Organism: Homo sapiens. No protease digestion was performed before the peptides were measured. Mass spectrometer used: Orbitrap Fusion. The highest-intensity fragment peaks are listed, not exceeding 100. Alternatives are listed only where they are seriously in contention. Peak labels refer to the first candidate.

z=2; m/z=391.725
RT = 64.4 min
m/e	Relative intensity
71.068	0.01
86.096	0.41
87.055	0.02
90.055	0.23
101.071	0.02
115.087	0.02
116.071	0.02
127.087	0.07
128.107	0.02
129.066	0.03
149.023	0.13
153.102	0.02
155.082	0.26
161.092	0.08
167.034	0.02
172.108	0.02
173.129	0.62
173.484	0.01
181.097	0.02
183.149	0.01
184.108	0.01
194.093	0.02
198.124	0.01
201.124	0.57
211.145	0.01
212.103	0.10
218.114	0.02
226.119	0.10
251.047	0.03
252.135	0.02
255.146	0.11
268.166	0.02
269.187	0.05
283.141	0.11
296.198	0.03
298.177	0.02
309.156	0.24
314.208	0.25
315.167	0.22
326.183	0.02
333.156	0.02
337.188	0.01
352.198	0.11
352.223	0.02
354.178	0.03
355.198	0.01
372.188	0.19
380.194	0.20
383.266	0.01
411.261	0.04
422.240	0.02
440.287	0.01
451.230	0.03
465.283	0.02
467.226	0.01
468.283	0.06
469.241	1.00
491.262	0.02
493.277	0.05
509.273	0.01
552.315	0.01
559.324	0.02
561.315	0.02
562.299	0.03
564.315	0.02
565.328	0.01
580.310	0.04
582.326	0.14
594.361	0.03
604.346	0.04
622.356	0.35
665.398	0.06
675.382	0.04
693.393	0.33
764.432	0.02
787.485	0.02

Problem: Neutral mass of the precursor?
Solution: Taking the proton mass 1.00728 off the m/z and then multiplying by 2 gives 781.435 Da.

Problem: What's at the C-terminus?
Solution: A = alanine.

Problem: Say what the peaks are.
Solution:
y1 90.055
y2 161.092
y3 218.114
y4 315.167
y5 372.188
y6 469.241
y7 582.326
b2 201.124
b3 314.208
b4 411.261
b5 468.283
b7 622.356
b8 693.393
b3-H2O 296.198
b7-H2O 604.346
b8-H2O 675.382
a2 173.129
a4 383.266
a5 440.287
a7 594.361
a8 665.398
int. GA-CO 101.071
int. PG-CO 127.087
int. GA 129.066
int. PG 155.082
int. LP-CO 183.149
int. LP 211.145
int. GPG 212.103
int. PGA 226.119
int. PGP 252.135
int. LPG 268.166
int. GPGA 283.141
int. PGPG 309.156
int. PGPGA 380.194
immonium L/I 86.096

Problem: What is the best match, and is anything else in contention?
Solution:
1. SLLPGPGAA | very high, 99%

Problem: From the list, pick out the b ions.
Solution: b2, b3, b4, b5, b7 and b8.

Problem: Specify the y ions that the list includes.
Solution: y1, y2, y3, y4, y5, y6 and y7.

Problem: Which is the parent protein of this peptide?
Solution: Neuroplastin (NPTN, Q9Y639), residues 20 to 28.